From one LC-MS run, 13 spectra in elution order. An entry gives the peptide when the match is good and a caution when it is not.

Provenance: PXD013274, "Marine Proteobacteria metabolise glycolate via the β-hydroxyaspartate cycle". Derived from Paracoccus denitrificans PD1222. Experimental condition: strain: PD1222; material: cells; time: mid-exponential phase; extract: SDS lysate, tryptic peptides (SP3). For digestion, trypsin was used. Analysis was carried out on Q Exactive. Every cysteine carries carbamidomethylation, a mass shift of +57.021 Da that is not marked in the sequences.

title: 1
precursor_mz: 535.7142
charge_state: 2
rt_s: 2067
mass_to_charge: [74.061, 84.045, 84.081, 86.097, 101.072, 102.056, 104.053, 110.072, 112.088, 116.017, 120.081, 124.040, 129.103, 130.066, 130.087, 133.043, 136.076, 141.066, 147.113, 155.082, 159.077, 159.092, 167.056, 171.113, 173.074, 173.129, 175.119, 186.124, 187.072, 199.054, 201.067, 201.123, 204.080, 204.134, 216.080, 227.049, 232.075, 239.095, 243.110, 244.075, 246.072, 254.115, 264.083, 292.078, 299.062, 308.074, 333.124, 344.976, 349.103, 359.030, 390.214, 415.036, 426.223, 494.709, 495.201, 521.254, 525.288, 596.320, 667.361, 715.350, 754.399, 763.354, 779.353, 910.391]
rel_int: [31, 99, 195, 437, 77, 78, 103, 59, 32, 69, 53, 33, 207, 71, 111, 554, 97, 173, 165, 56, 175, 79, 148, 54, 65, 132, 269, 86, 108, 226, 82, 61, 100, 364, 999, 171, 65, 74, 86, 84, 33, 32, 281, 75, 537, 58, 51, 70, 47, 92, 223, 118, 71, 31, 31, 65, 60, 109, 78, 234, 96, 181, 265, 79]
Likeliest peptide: CM[+15.9949]GGQMWGK, probability 0.80 or CMGGQM[+15.9949]WGK, probability 0.20
The doubt is over which residue is modified.
Peak assignments (top candidate): 147.113 is y1; 204.134 is y2; 390.214 is y3; 521.254 is y4; 763.354 is y7; 910.391 is y8; 308.074 is b2; 129.103 is y1-H2O; 130.087 is y1-NH3; 186.124 is y2-H2O; 244.075 is b2-CH4SO; 133.043 is a1; 243.110 is int GGQ; 84.045 is Imm-Q-NH3; 84.081 is Imm-K-NH3; 101.072 is Imm-Q; 104.053 is Imm-M; 159.092 is Imm-W

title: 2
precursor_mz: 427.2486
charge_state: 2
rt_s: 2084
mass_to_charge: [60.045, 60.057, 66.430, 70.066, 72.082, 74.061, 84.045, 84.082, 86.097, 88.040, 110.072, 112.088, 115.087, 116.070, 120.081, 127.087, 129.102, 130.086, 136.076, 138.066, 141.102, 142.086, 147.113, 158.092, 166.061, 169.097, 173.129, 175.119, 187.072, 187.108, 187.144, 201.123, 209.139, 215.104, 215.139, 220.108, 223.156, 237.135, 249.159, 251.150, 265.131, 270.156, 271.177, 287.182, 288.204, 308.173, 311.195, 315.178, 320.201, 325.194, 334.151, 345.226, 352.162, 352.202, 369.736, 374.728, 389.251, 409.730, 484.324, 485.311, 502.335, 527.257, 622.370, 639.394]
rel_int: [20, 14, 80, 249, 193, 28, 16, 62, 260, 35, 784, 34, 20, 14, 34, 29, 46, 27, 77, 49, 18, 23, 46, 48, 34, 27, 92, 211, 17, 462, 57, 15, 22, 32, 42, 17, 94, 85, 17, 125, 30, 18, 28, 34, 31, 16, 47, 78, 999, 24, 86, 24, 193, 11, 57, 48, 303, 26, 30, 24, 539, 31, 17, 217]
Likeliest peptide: DVHLTLR, probability 0.99
Mods: none
Calculated monoisotopic mass: 852.4818 Da
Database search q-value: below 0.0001
Peak assignments: 175.119 is y1; 288.204 is y2; 389.251 is y3; 502.335 is y4; 639.394 is y5; 320.201 is y5²⁺; 369.736 is y6²⁺; 215.104 is b2; 352.162 is b3; 158.092 is y1-NH3; 271.177 is y2-NH3; 484.324 is y4-H2O; 485.311 is y4-NH3; 622.370 is y5-NH3; 311.195 is y5-H2O²⁺; 334.151 is b3-H2O; 88.040 is a1; 187.108 is a2; 187.144 is int LT-CO; 209.139 is int VH-CO; 215.139 is int LT; 223.156 is int HL-CO; 237.135 is int VH; 251.150 is int HL; 72.082 is Imm-V; 74.061 is Imm-T; 86.097 is Imm-L/I; 110.072 is Imm-H; 112.088 is Imm-R-NH3

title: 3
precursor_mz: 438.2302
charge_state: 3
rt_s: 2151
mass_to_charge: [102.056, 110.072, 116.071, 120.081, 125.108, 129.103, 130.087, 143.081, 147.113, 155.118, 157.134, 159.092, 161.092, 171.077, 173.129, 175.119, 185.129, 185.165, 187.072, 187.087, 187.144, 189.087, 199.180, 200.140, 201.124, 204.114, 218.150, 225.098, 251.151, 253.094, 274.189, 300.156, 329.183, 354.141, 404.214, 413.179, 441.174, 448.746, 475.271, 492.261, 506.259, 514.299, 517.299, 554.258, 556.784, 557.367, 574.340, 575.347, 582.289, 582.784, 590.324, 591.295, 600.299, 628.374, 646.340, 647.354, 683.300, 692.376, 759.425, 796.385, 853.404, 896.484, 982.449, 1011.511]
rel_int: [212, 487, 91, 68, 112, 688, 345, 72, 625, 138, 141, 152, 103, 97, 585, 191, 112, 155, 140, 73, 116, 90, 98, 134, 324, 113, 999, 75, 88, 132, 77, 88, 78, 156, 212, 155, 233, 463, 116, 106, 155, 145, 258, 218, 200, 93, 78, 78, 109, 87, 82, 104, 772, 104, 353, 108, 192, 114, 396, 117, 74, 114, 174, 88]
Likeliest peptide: LSTDHLELGEAK, probability 0.99
Mods: none
Calculated monoisotopic mass: 1311.6670 Da
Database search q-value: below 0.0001
Peak assignments: 147.113 is y1; 218.150 is y2; 404.214 is y4; 517.299 is y5; 646.340 is y6; 759.425 is y7; 896.484 is y8; 448.746 is y8²⁺; 1011.511 is y9; 506.259 is y9²⁺; 556.784 is y10²⁺; 600.299 is y11²⁺; 201.124 is b2; 554.258 is b5; 796.385 is b7; 129.103 is y1-H2O; 130.087 is y1-NH3; 200.140 is y2-H2O; 329.183 is y3-H2O; 591.295 is y11-H2O²⁺; 173.129 is a2; 161.092 is int ST-CO; 171.077 is int ST-H2O; 187.072 is int GE; 189.087 is int ST; 225.098 is int DH-CO; 251.151 is int HL; 253.094 is int DH; 300.156 is int ELG; 354.141 is int TDH; 441.174 is int STDH; 102.056 is Imm-E; 110.072 is Imm-H

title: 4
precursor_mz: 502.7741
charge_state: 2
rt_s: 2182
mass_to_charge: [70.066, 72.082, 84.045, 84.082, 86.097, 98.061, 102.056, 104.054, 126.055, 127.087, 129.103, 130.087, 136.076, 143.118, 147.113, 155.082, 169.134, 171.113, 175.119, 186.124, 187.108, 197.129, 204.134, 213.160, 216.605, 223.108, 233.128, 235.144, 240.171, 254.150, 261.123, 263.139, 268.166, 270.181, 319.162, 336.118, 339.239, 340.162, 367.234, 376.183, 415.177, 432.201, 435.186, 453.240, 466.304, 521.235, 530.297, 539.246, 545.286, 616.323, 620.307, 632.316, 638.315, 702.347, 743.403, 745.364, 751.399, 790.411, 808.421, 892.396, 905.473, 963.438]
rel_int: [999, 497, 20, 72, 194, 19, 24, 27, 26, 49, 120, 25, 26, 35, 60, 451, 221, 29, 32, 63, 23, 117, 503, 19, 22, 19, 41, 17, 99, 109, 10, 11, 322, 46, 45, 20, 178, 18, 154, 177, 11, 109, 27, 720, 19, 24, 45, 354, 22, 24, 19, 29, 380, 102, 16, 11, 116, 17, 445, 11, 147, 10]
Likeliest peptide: VPGIVYGDGK, probability 0.99
Mods: none
Calculated monoisotopic mass: 1003.5338 Da
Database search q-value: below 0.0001
Peak assignments: 147.113 is y1; 204.134 is y2; 319.162 is y3; 376.183 is y4; 539.246 is y5; 638.315 is y6; 751.399 is y7; 808.421 is y8; 905.473 is y9; 453.240 is y9²⁺; 197.129 is b2; 254.150 is b3; 367.234 is b4; 466.304 is b5; 129.103 is y1-H2O; 130.087 is y1-NH3; 186.124 is y2-H2O; 187.108 is y2-NH3; 521.235 is y5-H2O; 261.123 is y5-H2O²⁺; 620.307 is y6-H2O; 790.411 is y8-H2O; 169.134 is a2; 339.239 is a4; 127.087 is int PG-CO; 143.118 is int GI-CO; 155.082 is int PG; 171.113 is int GI; 213.160 is int IV; 235.144 is int VY-CO; 263.139 is int VY; 268.166 is int PGI; 270.181 is int GIV; 336.118 is int YGD; 435.186 is int VYGD; 530.297 is int PGIVY; 70.066 is Imm-P; 72.082 is Imm-V; 84.082 is Imm-K-NH3; 86.097 is Imm-L/I; 136.076 is Imm-Y

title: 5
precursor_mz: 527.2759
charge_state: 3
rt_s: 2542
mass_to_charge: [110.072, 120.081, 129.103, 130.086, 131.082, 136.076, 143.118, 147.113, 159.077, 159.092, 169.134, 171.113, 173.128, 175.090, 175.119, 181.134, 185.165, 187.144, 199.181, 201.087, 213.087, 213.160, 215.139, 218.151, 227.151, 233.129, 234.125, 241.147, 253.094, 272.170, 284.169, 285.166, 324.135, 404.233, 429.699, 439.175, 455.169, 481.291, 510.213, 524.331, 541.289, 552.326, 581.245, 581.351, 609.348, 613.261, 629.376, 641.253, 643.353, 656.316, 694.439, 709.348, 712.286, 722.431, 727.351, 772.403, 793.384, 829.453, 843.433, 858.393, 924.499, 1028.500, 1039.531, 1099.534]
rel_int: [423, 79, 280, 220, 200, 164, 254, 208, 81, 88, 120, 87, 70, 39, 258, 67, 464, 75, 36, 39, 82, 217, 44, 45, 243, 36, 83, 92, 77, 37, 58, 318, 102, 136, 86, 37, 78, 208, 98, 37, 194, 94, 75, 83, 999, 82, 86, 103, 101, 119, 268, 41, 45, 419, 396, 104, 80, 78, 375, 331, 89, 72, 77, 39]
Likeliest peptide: RQPVAGIMADHWAK, probability 0.99
Mods: none
Calculated monoisotopic mass: 1578.8089 Da
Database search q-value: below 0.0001
Peak assignments: 147.113 is y1; 218.151 is y2; 404.233 is y3; 541.289 is y4; 656.316 is y5; 727.351 is y6; 858.393 is y7; 429.699 is y7²⁺; 1028.500 is y9; 1099.534 is y10; 285.166 is b2; 481.291 is b4; 241.147 is b4²⁺; 552.326 is b5; 609.348 is b6; 722.431 is b7; 924.499 is b9; 1039.531 is b10; 129.103 is y1-H2O; 130.086 is y1-NH3; 709.348 is y6-H2O; 524.331 is a5; 581.351 is a6; 694.439 is a7; 143.118 is int VA-CO; 171.113 is int VA; 253.094 is int DH; 439.175 is int DHW; 455.169 is int MADH; 510.213 is int ADHW; 110.072 is Imm-H; 159.092 is Imm-W

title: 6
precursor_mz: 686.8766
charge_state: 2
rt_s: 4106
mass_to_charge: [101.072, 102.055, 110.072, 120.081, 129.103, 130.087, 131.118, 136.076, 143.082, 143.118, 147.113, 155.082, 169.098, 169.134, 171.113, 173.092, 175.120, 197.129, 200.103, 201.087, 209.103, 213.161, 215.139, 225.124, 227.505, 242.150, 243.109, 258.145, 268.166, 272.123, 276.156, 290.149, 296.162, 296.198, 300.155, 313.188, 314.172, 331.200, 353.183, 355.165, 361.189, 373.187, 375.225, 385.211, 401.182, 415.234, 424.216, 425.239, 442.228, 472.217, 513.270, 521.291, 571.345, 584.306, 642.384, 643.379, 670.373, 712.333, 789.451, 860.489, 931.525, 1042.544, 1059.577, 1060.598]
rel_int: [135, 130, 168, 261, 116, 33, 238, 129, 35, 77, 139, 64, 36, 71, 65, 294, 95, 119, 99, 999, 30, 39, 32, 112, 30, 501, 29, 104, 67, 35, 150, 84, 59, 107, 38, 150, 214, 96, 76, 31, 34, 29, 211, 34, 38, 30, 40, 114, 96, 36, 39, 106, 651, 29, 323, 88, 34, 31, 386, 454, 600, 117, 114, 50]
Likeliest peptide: AELQAAFAPVVEK, probability 0.99
Mods: none
Calculated monoisotopic mass: 1371.7398 Da
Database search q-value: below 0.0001
Peak assignments: 147.113 is y1; 276.156 is y2; 375.225 is y3; 571.345 is y5; 642.384 is y6; 789.451 is y7; 860.489 is y8; 931.525 is y9; 1059.577 is y10; 201.087 is b2; 314.172 is b3; 442.228 is b4; 513.270 is b5; 584.306 is b6; 129.103 is y1-H2O; 130.087 is y1-NH3; 258.145 is y2-H2O; 1042.544 is y10-NH3; 521.291 is y10-H2O²⁺; 296.162 is b3-H2O; 424.216 is b4-H2O; 173.092 is a2; 143.082 is int AA; 169.098 is int AP; 169.134 is int PV-CO; 197.129 is int PV; 200.103 is int QA; 242.150 is int LQ; 268.166 is int APV; 290.149 is int AAF; 296.198 is int PVV; 313.188 is int LQA; 361.189 is int AAFA; 415.234 is int FAPV; 425.239 is int PVVE; 101.072 is Imm-Q; 102.055 is Imm-E; 120.081 is Imm-F

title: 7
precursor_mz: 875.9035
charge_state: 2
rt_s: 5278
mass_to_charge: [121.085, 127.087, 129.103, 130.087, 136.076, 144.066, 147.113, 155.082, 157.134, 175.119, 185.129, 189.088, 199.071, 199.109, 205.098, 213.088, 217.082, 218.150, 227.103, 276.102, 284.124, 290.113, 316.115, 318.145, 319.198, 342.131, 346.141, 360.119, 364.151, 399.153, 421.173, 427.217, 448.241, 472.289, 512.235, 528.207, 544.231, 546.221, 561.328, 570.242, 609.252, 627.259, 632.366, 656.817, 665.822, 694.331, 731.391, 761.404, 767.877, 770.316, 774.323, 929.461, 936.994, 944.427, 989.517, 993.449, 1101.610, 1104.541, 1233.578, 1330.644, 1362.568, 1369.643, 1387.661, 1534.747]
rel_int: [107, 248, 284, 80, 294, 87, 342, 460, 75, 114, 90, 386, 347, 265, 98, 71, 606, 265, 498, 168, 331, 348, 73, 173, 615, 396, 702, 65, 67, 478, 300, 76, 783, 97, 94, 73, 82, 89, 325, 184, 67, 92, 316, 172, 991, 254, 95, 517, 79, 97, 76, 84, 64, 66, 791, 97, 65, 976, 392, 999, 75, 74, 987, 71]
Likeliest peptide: DTFGPEDLDEAIETAK, probability 0.99
Mods: none
Calculated monoisotopic mass: 1749.7945 Da
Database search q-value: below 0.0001
Peak assignments: 147.113 is y1; 218.150 is y2; 319.198 is y3; 448.241 is y4; 561.328 is y5; 632.366 is y6; 761.404 is y7; 989.517 is y9; 1104.541 is y10; 1233.578 is y11; 1330.644 is y12; 665.822 is y12²⁺; 1387.661 is y13; 694.331 is y13²⁺; 1534.747 is y14; 767.877 is y14²⁺; 217.082 is b2; 364.151 is b3; 421.173 is b4; 129.103 is y1-H2O; 130.087 is y1-NH3; 656.817 is y12-H2O²⁺; 1369.643 is y13-H2O; 199.071 is b2-H2O; 346.141 is b3-H2O; 189.088 is a2; 127.087 is int GP-CO; 155.082 is int GP; 157.134 is int AI-CO; 185.129 is int AI; 199.109 is int PE-CO; 205.098 is int FG; 227.103 is int PE; 284.124 is int GPE; 316.115 is int DEA; 342.131 is int PED; 399.153 is int GPED; 570.242 is int PEDLD

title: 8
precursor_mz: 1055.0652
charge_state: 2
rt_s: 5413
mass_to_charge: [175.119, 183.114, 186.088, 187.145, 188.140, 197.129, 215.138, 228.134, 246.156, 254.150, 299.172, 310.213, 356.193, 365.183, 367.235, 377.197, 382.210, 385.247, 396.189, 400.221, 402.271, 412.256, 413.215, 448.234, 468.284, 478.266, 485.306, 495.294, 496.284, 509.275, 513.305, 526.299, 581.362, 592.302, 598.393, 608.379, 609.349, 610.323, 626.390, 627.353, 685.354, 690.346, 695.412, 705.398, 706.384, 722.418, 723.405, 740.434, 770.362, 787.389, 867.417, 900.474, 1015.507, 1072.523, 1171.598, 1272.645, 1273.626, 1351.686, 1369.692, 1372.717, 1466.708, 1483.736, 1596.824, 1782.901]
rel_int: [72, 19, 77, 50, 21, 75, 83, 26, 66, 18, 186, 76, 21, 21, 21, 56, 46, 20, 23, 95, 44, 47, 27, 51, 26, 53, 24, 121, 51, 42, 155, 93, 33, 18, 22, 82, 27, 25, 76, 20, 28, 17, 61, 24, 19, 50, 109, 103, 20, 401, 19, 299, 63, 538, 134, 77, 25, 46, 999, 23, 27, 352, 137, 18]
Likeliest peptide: ITLGQLNPTVGDLPGNAAMAR, probability 0.99
Mods: none
Calculated monoisotopic mass: 2108.1048 Da
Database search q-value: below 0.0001
Peak assignments: 175.119 is y1; 246.156 is y2; 377.197 is y3; 448.234 is y4; 690.346 is y7; 787.389 is y8; 900.474 is y9; 1015.507 is y10; 1072.523 is y11; 1171.598 is y12; 1272.645 is y13; 1369.692 is y14; 685.354 is y14²⁺; 1483.736 is y15; 1596.824 is y16; 215.138 is b2; 385.247 is b4; 513.305 is b5; 626.390 is b6; 740.434 is b7; 770.362 is y8-NH3; 1351.686 is y14-H2O; 1466.708 is y15-NH3; 197.129 is b2-H2O; 310.213 is b3-H2O; 367.235 is b4-H2O; 495.294 is b5-H2O; 496.284 is b5-NH3; 608.379 is b6-H2O; 722.418 is b7-H2O; 723.405 is b7-NH3; 187.145 is a2; 485.306 is a5; 598.393 is a6; 186.088 is int GQ; 228.134 is int LN; 299.172 is int LGQ; 356.193 is int QLN; 382.210 is int LPGN; 400.221 is int TLGQ; 412.256 is int LGQL; 413.215 is int GQLN

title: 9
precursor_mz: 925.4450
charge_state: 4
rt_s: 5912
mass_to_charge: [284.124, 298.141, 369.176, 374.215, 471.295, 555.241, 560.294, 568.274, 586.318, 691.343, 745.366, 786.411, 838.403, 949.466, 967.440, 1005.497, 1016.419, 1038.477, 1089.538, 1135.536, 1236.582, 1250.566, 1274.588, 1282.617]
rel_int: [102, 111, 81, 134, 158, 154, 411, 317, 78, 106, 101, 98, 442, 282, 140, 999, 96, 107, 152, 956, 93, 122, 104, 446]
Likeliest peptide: SESDASARPDRPANELTVLPAAEADPAEFMWQAR, probability 0.90
Mods: none
Calculated monoisotopic mass: 3697.7431 Da
Peak assignments: 374.215 is y3; 560.294 is y4; 691.343 is y5; 838.403 is y6; 967.440 is y7; 1038.477 is y8; 1135.536 is y9; 568.274 is y9²⁺; 1250.566 is y10; 1016.419 is b10; 1005.497 is b19²⁺; 1089.538 is b21²⁺; 1282.617 is b25²⁺; 284.124 is int ADP; 298.141 is int PAE; 369.176 is int PAAE; 555.241 is int PAAEAD

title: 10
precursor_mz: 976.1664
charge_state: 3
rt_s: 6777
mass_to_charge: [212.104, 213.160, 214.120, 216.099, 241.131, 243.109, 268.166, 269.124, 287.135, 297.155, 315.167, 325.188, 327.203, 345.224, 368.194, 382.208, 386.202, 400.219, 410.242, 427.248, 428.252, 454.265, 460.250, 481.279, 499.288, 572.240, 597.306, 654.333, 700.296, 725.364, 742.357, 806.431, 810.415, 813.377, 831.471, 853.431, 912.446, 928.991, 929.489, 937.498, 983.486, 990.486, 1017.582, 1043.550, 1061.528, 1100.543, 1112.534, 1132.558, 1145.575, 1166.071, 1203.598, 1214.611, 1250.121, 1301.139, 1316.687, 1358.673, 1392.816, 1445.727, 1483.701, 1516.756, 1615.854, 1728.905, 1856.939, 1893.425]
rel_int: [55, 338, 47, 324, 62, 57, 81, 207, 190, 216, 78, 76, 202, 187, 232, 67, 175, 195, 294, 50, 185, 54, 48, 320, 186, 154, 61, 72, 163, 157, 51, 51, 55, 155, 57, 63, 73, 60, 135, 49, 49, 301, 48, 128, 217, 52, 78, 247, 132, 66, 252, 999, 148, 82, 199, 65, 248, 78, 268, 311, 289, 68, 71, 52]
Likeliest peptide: IVNTAPMDLDQIVAEIAAAHQAGHDVAR, probability 0.99
Mods: none
Calculated monoisotopic mass: 2925.4767 Da
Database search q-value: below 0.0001
Peak assignments: 345.224 is y3; 460.250 is y4; 597.306 is y5; 654.333 is y6; 725.364 is y7; 853.431 is y8; 990.486 is y9; 1061.528 is y10; 1132.558 is y11; 1203.598 is y12; 1316.687 is y13; 1445.727 is y14; 1516.756 is y15; 1615.854 is y16; 1728.905 is y17; 1856.939 is y18; 928.991 is y18²⁺; 1100.543 is y21²⁺; 1166.071 is y22²⁺; 1214.611 is y23²⁺; 1250.121 is y24²⁺; 213.160 is b2; 327.203 is b3; 428.252 is b4; 499.288 is b5; 410.242 is b4-H2O; 481.279 is b5-H2O; 937.498 is b9-H2O; 214.120 is int VN; 216.099 is int NT; 269.124 is int NTA-H2O; 287.135 is int NTA; 297.155 is int VNT-H2O; 315.167 is int VNT; 386.202 is int VNTA; 572.240 is int PMDLD; 700.296 is int PMDLDQ

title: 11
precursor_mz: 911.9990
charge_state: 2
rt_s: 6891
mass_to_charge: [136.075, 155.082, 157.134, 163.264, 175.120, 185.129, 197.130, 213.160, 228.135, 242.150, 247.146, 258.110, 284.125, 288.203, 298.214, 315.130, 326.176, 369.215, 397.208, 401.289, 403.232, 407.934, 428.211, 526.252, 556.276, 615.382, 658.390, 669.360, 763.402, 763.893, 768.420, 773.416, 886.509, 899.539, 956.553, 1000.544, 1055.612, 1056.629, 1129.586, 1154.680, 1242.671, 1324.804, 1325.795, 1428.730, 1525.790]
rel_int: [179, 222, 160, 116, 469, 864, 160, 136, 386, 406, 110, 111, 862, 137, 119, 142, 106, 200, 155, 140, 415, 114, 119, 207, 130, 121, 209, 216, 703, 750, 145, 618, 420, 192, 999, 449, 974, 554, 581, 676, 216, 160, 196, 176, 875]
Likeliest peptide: LALPGEIENLDQEILR, probability 0.99
Mods: none
Calculated monoisotopic mass: 1821.9836 Da
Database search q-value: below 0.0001
Peak assignments: 175.120 is y1; 288.203 is y2; 401.289 is y3; 658.390 is y5; 773.416 is y6; 886.509 is y7; 1000.544 is y8; 1129.586 is y9; 1242.671 is y10; 1428.730 is y12; 1525.790 is y13; 763.402 is y13²⁺; 185.129 is b2; 298.214 is b3; 157.134 is a2; 284.125 is int PGE; 397.208 is int LPGE; 526.252 is int PGEIE

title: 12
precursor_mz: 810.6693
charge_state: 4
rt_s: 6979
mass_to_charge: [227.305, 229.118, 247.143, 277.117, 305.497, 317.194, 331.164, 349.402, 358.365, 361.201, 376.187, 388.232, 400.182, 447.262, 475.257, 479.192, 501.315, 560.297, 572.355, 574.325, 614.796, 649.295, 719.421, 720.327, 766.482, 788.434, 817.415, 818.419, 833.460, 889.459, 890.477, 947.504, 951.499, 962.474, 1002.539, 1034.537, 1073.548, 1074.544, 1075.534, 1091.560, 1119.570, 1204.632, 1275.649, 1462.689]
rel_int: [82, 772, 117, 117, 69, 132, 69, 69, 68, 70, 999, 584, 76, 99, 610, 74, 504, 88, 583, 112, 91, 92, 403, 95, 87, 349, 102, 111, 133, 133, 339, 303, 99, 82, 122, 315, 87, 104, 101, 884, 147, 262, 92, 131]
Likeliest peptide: DIFVVTGAGDVLEPEHDVAAIGSGGNFALAAAR, probability 0.90
Mods: none
Calculated monoisotopic mass: 3238.6259 Da
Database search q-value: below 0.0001
Peak assignments: 317.194 is y3; 388.232 is y4; 501.315 is y5; 572.355 is y6; 719.421 is y7; 833.460 is y8; 890.477 is y9; 947.504 is y10; 1034.537 is y11; 1091.560 is y12; 1204.632 is y13; 962.474 is y20²⁺; 889.459 is y28³⁺; 229.118 is b2; 376.187 is b3; 475.257 is b4; 574.325 is b5; 1074.544 is b11; 1073.548 is y12-H2O; 447.262 is a4; 247.143 is int FV; 479.192 is int PEHD; 649.295 is int PEHDVA

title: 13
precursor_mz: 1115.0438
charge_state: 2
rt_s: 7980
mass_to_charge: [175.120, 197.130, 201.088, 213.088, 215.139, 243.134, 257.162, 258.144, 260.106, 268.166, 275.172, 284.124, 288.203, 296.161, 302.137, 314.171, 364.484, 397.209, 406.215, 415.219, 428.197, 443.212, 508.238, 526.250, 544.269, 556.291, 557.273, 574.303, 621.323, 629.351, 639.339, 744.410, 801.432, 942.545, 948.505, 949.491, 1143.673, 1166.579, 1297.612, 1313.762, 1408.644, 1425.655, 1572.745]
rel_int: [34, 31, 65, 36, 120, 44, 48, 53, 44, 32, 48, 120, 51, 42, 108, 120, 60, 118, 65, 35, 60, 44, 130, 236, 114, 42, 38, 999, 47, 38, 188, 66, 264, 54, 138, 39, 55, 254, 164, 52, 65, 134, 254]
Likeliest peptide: EIAETIFQMSMFGGLPAMQK, probability 0.99
Mods: none
Calculated monoisotopic mass: 2228.0680 Da
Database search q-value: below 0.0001
Peak assignments: 275.172 is y2; 406.215 is y3; 574.303 is y5; 744.410 is y7; 801.432 is y8; 948.505 is y9; 1166.579 is y11; 1297.612 is y12; 1425.655 is y13; 1572.745 is y14; 243.134 is b2; 314.171 is b3; 443.212 is b4; 544.269 is b5; 257.162 is y2-H2O; 258.144 is y2-NH3; 557.273 is y5-NH3; 1408.644 is y13-NH3; 296.161 is b3-H2O; 526.250 is b5-H2O; 639.339 is b6-H2O; 215.139 is a2; 415.219 is a4; 201.088 is int AE; 260.106 is int QM; 268.166 is int GLP; 284.124 is int AET-H2O; 302.137 is int AET; 428.197 is int PAMQ